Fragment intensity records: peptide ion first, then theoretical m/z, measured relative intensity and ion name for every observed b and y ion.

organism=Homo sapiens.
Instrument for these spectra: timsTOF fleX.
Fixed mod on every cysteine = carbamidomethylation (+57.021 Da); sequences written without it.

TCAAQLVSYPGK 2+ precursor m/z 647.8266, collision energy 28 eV
(262.086; 45) [b2+]
(301.187; 49) [y3+]
(333.123; 27) [b3+]
(404.160; 6) [b4+]
(464.250; 54) [y4+]
(532.218; 39) [b5+]
(551.282; 43) [y5+]
(645.302; 100) [b6+]
(650.351; 29) [y6+]
(744.371; 43) [b7+]
(763.435; 28) [y7+]
(831.403; 19) [b8+]
(891.493; 7) [y8+]
(962.531; 41) [y9+]
(994.466; 28) [b9+]
(1033.568; 29) [y10+]
(1091.519; 32) [b10+]
(1148.541; 10) [b11+]
(1193.598; 30) [y11+]

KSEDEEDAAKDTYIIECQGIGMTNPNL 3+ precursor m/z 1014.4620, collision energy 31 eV
(343.198; 60) [y3+]
(457.241; 80) [y4+]
(589.246; 83) [b5+]
(609.760; 54) [b11++]
(660.284; 83) [b12++]
(689.329; 69) [y6+]
(741.815; 86) [b13++]
(746.350; 43) [y7+]
(798.357; 34) [b14++]
(854.899; 100) [b15++]
(1148.518; 73) [b20++]
(1242.549; 75) [b22++]
(1293.073; 71) [b23++]
(1350.094; 61) [b24++]
(1446.672; 8) [y13+]

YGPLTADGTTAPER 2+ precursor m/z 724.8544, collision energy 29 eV
(401.214; 57) [y3+]
(472.251; 100) [y4+]
(573.299; 87) [y5+]
(603.314; 89) [b6+]
(718.341; 76) [b7+]
(731.368; 55) [y7+]
(846.395; 67) [y8+]
(917.432; 59) [y9+]
(977.457; 71) [b10+]
(1018.480; 48) [y10+]
(1048.495; 43) [b11+]
(1228.617; 40) [y12+]

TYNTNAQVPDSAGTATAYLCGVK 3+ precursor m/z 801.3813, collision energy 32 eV
(370.194; 58) [y6++]
(379.161; 5) [b3+]
(463.233; 30) [y4+]
(480.209; 22) [b4+]
(570.790; 48) [y11++]
(576.317; 29) [y5+]
(594.252; 13) [b5+]
(606.308; 41) [y12++]
(649.824; 22) [y13++]
(665.289; 36) [b6+]
(739.381; 60) [y6+]
(755.864; 53) [y15++]
(793.348; 76) [b7+]
(805.398; 41) [y16++]
(810.418; 11) [y7+]
(869.427; 45) [y17++]
(892.416; 100) [b8+]
(904.946; 39) [y18++]
(911.466; 57) [y8+]
(982.503; 15) [y9+]
(989.469; 26) [b9+]
(1083.550; 13) [y10+]
(1104.496; 18) [b10+]
(1140.572; 26) [y11+]
(1211.609; 26) [y12+]
(1262.565; 22) [b12+]
(1298.641; 6) [y13+]

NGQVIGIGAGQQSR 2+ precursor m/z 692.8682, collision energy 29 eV
(300.130; 60) [b3+]
(390.210; 41) [y3+]
(399.199; 100) [b4+]
(512.283; 84) [b5+]
(569.304; 32) [b6+]
(575.290; 43) [y5+]
(646.327; 36) [y6+]
(682.388; 17) [b7+]
(703.348; 50) [y7+]
(739.410; 38) [b8+]
(810.447; 52) [b9+]
(816.432; 43) [y8+]
(867.468; 19) [b10+]
(873.454; 72) [y9+]
(986.538; 60) [y10+]
(1085.606; 50) [y11+]
(1123.585; 18) [b12+]
(1213.665; 5) [y12+]

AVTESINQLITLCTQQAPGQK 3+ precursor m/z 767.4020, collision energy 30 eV
(314.674; 5) [y6++]
(401.203; 45) [b4+]
(429.227; 23) [y8++]
(429.246; 100) [y4+]
(500.283; 37) [y5+]
(509.243; 29) [y9++]
(601.319; 36) [b6+]
(616.309; 47) [y11++]
(628.341; 26) [y6+]
(756.400; 25) [y7+]
(843.421; 36) [b8+]
(850.443; 46) [y15++]
(857.448; 40) [y8+]
(1017.478; 42) [y9+]
(1069.589; 23) [b10+]
(1130.562; 28) [y10+]
(1170.636; 27) [b11+]
(1231.610; 35) [y11+]

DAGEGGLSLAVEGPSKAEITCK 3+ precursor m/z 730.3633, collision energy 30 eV
(373.135; 19) [b4+]
(408.191; 6) [y3+]
(430.157; 19) [b5+]
(487.178; 23) [b6+]
(545.782; 13) [y10++]
(600.262; 27) [b7+]
(610.303; 24) [y11++]
(650.318; 6) [y5+]
(659.837; 18) [y12++]
(687.294; 11) [b8+]
(695.356; 36) [y13++]
(721.355; 9) [y6+]
(751.898; 18) [y14++]
(795.414; 61) [y15++]
(800.378; 20) [b9+]
(851.956; 22) [y16++]
(880.467; 31) [y17++]
(908.977; 100) [y18++]
(973.499; 34) [y19++]
(1002.009; 30) [y20++]
(1033.535; 14) [y9+]
(1090.556; 13) [y10+]
(1099.527; 11) [b12+]
(1219.599; 13) [y11+]
(1318.667; 13) [y12+]

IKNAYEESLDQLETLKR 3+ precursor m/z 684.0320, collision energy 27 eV
(356.229; 100) [b3+]
(517.346; 40) [y4+]
(590.330; 52) [b5+]
(646.312; 67) [b11++]
(646.388; 44) [y5+]
(730.883; 68) [y12++]
(759.472; 31) [y6+]
(812.415; 54) [y13++]
(847.933; 66) [y14++]
(848.415; 56) [b7+]
(904.955; 60) [y15++]
(969.002; 60) [y16++]
(1002.558; 48) [y8+]
(1163.558; 51) [b10+]
(1202.674; 60) [y10+]
(1331.717; 26) [y11+]
(1460.759; 31) [y12+]

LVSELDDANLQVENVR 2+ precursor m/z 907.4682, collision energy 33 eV
(429.234; 75) [b4+]
(517.273; 58) [y4+]
(744.400; 100) [y6+]
(843.409; 57) [b8+]
(1070.536; 37) [b10+]
(1272.618; 77) [y11+]
(1385.702; 93) [y12+]

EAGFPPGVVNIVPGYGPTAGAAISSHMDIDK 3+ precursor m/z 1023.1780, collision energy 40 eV
(405.177; 49) [b4+]
(502.230; 47) [b5+]
(558.771; 95) [y10++]
(755.372; 63) [b8+]
(757.369; 91) [y15++]
(758.350; 73) [y6+]
(785.880; 10) [y16++]
(854.441; 44) [b9+]
(932.414; 77) [y8+]
(944.449; 70) [y19++]
(993.983; 90) [y20++]
(1045.498; 100) [y9+]
(1081.568; 57) [b11+]
(1107.547; 65) [y22++]
(1157.081; 58) [y23++]
(1180.636; 74) [b12+]
(1283.652; 80) [y26++]
(1332.178; 85) [y27++]
(1403.697; 56) [b29++]
(1513.732; 29) [y15+]

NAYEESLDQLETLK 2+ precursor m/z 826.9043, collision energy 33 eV
(349.151; 49) [b3+]
(361.245; 49) [y3+]
(478.193; 42) [b4+]
(490.287; 36) [y4+]
(603.371; 59) [y5+]
(607.236; 21) [b5+]
(694.268; 25) [b6+]
(807.352; 21) [b7+]
(846.457; 100) [y7+]
(922.379; 30) [b8+]
(959.541; 10) [y8+]
(1046.573; 33) [y9+]
(1050.438; 11) [b9+]
(1163.521; 36) [b10+]
(1175.615; 45) [y10+]
(1304.658; 25) [y11+]
(1467.721; 25) [y12+]